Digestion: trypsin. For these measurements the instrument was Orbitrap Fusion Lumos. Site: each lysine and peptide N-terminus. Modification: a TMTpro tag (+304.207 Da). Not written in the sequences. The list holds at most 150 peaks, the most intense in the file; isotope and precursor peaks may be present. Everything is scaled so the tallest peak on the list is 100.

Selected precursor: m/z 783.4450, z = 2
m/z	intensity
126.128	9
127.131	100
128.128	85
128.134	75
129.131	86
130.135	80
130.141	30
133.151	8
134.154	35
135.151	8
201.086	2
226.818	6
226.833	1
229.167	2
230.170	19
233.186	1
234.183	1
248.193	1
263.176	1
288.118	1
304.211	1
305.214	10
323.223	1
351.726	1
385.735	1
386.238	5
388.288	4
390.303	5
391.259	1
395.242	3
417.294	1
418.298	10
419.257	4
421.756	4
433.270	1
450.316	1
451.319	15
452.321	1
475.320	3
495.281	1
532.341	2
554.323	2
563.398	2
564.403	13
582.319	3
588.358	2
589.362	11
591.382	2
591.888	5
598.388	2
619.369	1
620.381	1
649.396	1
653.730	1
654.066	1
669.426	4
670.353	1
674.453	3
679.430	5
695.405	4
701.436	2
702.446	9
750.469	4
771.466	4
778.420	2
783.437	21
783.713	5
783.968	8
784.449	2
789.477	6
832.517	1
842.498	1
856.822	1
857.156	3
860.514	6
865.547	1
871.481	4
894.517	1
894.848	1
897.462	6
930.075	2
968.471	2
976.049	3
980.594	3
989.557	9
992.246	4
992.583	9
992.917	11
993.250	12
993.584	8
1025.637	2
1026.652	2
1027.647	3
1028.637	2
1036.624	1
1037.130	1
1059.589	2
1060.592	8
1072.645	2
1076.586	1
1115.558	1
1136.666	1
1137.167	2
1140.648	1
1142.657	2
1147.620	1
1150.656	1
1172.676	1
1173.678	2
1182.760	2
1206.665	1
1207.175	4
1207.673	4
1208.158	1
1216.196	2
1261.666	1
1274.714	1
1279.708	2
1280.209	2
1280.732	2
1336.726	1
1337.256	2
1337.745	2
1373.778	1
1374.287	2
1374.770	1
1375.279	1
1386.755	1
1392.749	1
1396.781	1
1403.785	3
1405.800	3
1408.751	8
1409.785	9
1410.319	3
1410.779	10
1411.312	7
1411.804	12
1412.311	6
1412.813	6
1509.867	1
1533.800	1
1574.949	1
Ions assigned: y1 +K = 451.319; y2 +F = 598.388; y3 +A = 669.426; y5 +SD = 871.481; y7 +YL = 1147.620; b1 +N = 419.257; b2 +Y = 582.319; b3 +L = 695.405; b5 +SD = 897.462; b7 +AF = 1115.558; a1 = 391.259; a2 = 554.323; p++ = 783.437; intact tag = 305.214; tag reporter = 126.128; tag reporter = 127.131; tag reporter = 128.128; tag reporter = 128.134; tag reporter = 129.131; tag reporter = 130.135; tag reporter = 130.141; tag reporter = 133.151; tag reporter = 134.154; tag reporter = 135.151; y1 iso1 = 452.321
Sequence: NYLSDAFK
Confidence: highly likely
PTMs: only the fixed ones; Molecular formula: C60[13C]14H114N12[15N]4O20; Mass error: +0.5 ppm; Explained intensity: 61%; Bond coverage: 6 of 7; Neutral mass: 1564.875 Da